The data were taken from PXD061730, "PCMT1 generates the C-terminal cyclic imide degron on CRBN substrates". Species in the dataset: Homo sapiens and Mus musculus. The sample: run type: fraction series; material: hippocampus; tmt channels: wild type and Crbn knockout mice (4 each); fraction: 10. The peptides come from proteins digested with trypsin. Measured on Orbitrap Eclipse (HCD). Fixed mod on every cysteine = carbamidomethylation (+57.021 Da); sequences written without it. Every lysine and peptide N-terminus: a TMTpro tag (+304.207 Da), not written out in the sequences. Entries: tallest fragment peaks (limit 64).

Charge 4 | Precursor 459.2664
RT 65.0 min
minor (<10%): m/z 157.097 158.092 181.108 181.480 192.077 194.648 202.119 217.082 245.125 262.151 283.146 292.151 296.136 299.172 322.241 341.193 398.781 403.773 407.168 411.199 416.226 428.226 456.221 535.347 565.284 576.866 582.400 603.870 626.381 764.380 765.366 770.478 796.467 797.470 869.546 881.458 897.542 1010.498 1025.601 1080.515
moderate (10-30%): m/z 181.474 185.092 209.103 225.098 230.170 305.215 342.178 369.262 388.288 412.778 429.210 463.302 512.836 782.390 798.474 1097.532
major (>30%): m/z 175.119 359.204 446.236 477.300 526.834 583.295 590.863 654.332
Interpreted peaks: y1 at 175.12; y2 at 262.15; y3 at 359.20; y4 at 446.24; y5 at 583.30; y5 2+ at 292.15; y6 at 654.33; y7 at 782.39; y8 at 881.46; y9 at 1010.50; y10 at 1097.53; b1 2+ at 369.26; b2 2+ at 412.78; b3 2+ at 477.30; b4 2+ at 526.83; b5 2+ at 590.86; b6 2+ at 626.38; y1-NH3 at 158.09; y2-NH3 at 245.13; y3-H2O at 341.19; y3-NH3 at 342.18; y4-H2O at 428.23; y4-NH3 at 429.21; y5-H2O at 565.28; y5-H2O 2+ at 283.15; y7-H2O at 764.38; y7-NH3 at 765.37; y10-NH3 at 1080.52; b2-H2O 2+ at 403.77; internal SP-CO at 157.10; internal AH-CO at 181.11; internal SP at 185.09; internal AH at 209.10; internal SE at 217.08; internal HS at 225.10; internal AHS at 296.14; internal VQA at 299.17; tag ion at 305.22
Assignment: KSEVQAHSPSR
Match probability: 0.99
Mods: only the fixed ones
Formula: C66[13C]14H134N20[15N]4O24
Intensity explained: 77%
Bonds covered: 10 of 10
Precursor neutral mass: 1833.036 Da
Residues whose order the peaks leave open: none